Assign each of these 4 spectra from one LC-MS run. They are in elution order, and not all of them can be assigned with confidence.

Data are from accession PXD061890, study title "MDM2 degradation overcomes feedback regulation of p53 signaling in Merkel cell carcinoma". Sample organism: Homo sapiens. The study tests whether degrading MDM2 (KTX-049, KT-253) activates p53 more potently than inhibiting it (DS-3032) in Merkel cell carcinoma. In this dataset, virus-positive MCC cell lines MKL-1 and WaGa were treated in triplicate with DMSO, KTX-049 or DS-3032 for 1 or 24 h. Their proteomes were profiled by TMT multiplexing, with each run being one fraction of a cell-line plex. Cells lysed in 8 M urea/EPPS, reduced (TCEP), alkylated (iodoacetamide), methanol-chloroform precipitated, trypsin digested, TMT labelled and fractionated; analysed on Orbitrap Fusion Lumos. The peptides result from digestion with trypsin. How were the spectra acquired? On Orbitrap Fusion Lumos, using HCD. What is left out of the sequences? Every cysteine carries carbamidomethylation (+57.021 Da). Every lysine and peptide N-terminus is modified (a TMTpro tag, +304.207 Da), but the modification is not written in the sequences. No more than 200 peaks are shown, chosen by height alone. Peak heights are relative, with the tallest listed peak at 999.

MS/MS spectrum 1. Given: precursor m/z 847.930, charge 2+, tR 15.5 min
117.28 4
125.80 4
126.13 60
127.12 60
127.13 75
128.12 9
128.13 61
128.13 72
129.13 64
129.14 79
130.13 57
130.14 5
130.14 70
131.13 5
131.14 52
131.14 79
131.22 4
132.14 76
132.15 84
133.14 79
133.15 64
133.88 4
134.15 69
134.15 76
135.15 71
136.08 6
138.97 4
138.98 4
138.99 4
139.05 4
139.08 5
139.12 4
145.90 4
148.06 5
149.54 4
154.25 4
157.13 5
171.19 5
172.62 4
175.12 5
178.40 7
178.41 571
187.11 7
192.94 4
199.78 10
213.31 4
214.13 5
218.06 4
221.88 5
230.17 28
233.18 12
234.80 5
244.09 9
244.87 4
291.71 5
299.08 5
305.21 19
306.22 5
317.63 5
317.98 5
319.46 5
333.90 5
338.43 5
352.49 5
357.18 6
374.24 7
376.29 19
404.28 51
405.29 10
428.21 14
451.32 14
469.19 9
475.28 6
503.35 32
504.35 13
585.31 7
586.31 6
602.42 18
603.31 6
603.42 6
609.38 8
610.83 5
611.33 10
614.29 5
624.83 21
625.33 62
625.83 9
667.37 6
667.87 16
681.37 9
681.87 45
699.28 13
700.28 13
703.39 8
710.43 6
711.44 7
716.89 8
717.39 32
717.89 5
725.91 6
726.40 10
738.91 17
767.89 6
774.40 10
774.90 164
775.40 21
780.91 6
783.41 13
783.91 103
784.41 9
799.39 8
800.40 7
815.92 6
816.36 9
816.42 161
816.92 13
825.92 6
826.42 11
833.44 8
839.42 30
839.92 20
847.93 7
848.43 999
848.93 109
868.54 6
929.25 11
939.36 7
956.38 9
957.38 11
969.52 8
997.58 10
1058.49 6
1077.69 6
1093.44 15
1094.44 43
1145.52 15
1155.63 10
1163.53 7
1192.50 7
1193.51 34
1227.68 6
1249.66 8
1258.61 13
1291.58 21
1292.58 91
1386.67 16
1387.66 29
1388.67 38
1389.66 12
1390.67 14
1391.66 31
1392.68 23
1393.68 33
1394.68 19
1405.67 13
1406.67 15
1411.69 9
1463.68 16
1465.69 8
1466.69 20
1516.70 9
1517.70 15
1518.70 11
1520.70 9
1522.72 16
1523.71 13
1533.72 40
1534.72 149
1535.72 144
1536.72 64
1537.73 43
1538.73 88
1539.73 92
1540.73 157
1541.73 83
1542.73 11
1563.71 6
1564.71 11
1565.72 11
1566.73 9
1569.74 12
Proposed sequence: unknown
Measured neutral mass: 1693.845 Da

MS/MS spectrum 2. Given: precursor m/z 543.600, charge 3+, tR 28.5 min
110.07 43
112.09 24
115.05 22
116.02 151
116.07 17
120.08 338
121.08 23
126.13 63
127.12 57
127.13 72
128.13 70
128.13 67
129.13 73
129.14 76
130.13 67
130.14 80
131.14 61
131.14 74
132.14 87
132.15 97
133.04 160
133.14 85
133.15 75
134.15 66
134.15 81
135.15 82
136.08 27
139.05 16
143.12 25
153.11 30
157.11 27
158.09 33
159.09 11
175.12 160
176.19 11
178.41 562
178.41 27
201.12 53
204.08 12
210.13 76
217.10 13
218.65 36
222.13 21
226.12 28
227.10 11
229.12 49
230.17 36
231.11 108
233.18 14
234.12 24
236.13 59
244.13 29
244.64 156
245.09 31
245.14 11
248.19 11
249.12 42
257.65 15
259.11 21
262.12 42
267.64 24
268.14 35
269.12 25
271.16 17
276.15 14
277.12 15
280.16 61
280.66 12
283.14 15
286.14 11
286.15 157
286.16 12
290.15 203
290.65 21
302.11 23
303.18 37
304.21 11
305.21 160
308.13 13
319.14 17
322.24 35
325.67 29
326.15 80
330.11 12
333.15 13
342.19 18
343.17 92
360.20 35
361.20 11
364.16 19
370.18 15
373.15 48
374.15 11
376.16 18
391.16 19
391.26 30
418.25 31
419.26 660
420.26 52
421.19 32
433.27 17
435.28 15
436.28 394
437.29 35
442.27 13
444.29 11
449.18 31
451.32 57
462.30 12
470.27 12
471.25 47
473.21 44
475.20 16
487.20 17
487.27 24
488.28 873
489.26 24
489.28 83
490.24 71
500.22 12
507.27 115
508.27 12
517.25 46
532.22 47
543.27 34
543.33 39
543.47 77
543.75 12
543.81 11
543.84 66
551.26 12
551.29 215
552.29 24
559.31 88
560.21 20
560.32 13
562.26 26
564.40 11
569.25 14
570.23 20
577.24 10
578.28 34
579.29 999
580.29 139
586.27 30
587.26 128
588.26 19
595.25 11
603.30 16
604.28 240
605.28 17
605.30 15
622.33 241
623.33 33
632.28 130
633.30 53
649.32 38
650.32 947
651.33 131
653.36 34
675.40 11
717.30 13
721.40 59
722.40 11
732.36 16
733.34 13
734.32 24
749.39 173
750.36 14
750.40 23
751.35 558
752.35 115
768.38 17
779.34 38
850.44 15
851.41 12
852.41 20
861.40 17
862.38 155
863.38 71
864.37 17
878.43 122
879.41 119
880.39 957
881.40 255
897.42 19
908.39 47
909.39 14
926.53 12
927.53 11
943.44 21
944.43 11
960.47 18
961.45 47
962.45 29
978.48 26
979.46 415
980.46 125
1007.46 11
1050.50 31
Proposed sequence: unassigned
Measured neutral mass: 1627.778 Da

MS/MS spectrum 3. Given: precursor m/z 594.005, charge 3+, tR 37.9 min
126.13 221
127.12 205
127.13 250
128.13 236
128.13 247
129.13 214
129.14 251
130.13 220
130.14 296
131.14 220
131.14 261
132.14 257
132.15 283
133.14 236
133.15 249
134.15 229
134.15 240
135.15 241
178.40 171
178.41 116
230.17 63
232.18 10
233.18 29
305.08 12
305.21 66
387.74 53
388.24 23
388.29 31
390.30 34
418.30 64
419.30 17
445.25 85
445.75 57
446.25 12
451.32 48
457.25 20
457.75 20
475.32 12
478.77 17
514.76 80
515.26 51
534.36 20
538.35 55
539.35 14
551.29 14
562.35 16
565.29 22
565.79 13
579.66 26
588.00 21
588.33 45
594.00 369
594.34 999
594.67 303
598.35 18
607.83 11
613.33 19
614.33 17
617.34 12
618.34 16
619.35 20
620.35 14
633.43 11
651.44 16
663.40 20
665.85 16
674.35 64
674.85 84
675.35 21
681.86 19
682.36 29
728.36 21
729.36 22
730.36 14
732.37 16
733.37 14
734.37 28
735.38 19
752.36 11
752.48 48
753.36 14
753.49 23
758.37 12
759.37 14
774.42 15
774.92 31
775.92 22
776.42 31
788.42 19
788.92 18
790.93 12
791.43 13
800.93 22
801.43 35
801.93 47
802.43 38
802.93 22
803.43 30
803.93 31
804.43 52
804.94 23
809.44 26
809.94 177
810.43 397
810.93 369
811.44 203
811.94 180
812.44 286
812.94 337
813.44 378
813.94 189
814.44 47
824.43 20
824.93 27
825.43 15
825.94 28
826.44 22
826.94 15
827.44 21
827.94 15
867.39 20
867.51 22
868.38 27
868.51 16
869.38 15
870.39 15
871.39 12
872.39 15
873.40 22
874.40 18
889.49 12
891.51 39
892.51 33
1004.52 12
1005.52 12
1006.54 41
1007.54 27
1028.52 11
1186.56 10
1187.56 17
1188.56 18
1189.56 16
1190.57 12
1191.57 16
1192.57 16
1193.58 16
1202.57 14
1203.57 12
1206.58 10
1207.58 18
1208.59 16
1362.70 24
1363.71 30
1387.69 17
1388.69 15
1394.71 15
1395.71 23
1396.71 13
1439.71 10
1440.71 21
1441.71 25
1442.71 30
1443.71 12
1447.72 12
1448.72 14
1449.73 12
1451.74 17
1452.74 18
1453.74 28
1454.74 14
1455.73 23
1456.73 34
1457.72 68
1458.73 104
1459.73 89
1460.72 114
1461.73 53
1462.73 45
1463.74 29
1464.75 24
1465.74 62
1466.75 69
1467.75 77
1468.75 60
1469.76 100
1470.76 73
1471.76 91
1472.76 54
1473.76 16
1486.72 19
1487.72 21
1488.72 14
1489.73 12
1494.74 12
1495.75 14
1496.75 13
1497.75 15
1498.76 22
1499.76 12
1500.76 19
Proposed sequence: IGSTIDDTISK and a sodium ion in place of a proton (+21.982 Da), position not fixed by the fragments
Probability correct: 40%
Measured neutral mass: 1778.993 Da
Peaks accounted for: 451.32 is y1 | 538.35 is y2 | 651.44 is y3 | 752.48 is y4 | 889.49 is y5 | 445.25 is y5 2+ | 1004.52 is y6 | 1362.70 is y10 | 681.86 is y10 2+ | 418.30 is b1 | 475.32 is b2 | 562.35 is b3 | 663.40 is b4 | 891.51 is b6 | 1028.52 is b7 | 633.43 is y3-H2O | 390.30 is a1 | 534.36 is a3 | 588.00 is parent-H2O 3+ | 588.33 is parent-NH3 3+ | 594.00 is parent 3+ | 305.21 is tag ion | 126.13 is reporter | 127.12 is reporter | 127.13 is reporter | 128.13 is reporter | 128.13 is reporter | 129.13 is reporter | 129.14 is reporter | 130.13 is reporter | 130.14 is reporter | 131.14 is reporter | 131.14 is reporter | 132.14 is reporter | 132.15 is reporter | 133.14 is reporter | 133.15 is reporter | 134.15 is reporter | 134.15 is reporter | 135.15 is reporter | 419.30 is b1 isotope | 445.75 is y5 2+ isotope | 446.25 is y5 2+ 2nd isotope | 539.35 is y2 isotope | 682.36 is y10 2+ isotope | 753.49 is y4 isotope | 892.51 is b6 isotope | 1005.52 is y6 isotope | 1363.71 is y10 isotope

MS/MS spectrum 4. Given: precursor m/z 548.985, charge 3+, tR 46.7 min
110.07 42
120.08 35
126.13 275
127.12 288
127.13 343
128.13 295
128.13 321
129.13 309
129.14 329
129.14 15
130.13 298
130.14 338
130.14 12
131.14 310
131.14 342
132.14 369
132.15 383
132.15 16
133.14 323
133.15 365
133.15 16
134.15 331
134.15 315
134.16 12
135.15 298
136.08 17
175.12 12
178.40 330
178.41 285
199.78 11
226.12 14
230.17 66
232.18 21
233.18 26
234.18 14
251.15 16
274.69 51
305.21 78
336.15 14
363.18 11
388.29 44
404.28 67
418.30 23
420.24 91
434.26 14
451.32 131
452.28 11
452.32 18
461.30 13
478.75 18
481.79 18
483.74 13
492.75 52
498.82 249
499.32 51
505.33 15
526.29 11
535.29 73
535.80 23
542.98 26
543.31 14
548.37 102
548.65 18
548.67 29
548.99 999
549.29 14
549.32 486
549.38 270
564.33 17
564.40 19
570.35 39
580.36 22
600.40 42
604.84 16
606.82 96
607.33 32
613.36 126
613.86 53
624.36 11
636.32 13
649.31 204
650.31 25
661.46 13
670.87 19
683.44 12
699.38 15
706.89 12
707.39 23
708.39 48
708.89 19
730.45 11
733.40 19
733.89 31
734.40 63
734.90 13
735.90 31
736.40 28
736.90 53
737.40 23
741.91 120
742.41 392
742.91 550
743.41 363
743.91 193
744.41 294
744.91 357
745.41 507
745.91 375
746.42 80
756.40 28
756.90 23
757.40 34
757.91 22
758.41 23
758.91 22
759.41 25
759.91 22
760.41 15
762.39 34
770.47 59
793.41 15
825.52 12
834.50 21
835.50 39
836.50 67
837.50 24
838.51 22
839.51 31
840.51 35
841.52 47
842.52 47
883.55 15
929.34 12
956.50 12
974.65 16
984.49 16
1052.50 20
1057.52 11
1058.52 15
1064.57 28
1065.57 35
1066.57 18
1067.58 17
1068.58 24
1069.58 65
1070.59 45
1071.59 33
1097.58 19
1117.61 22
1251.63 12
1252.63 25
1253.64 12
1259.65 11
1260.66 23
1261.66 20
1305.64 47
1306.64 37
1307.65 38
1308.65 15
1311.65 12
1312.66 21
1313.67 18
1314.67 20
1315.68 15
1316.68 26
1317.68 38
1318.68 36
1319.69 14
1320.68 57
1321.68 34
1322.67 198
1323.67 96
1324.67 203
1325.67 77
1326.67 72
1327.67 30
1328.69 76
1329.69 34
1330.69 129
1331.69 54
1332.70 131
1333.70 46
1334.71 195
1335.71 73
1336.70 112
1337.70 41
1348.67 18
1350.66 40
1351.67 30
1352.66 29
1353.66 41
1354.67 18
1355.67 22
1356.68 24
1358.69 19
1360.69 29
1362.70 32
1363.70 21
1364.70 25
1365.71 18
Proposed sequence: not identified
Measured neutral mass: 1643.933 Da